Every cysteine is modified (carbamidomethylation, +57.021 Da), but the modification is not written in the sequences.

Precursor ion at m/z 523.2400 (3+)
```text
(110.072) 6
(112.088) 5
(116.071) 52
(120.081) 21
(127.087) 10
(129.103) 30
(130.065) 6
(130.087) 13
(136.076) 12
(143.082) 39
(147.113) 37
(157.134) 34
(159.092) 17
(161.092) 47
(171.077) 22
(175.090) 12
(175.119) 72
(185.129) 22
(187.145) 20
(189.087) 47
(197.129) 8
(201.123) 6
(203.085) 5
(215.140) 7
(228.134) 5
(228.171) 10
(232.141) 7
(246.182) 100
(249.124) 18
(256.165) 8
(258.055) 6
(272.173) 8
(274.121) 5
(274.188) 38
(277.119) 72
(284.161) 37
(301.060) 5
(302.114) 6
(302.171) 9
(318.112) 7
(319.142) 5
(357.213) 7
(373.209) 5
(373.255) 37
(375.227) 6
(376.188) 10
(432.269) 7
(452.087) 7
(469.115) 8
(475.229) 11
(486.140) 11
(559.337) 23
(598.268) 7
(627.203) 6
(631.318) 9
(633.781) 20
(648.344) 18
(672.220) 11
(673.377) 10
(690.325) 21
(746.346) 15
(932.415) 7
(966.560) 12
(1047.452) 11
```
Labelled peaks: 175.119 (y1), 432.269 (y3), 648.344 (y5), 475.229 (y7(2+)), 598.268 (y9(2+)), 633.781 (y10(2+)), 690.325 (y11(2+)), 189.087 (b2), 302.171 (b3), 373.209 (b4), 631.318 (y5-NH3), 746.346 (y6-NH3), 1047.452 (y8-NH3), 171.077 (b2-H2O), 284.161 (b3-H2O), 161.092 (a2), 318.112 (internal AMD), 112.088 (immonium R-NH3), 159.092 (immonium W)
Proposed peptide: STLAMDWDSETRR
ID confidence: 0.90
PTMs: none | Molecular formula: C64H102N20O24S | Calculated monoisotopic mass: 1566.7097 Da | Error: -7.3 ppm | Explained intensity: 33% | Species: Homo sapiens | Neutral mass: 1566.698 Da

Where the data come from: The biological material was derived from Homo sapiens. The proteins had been digested by trypsin. The technique used to fragment the peptides was HCD.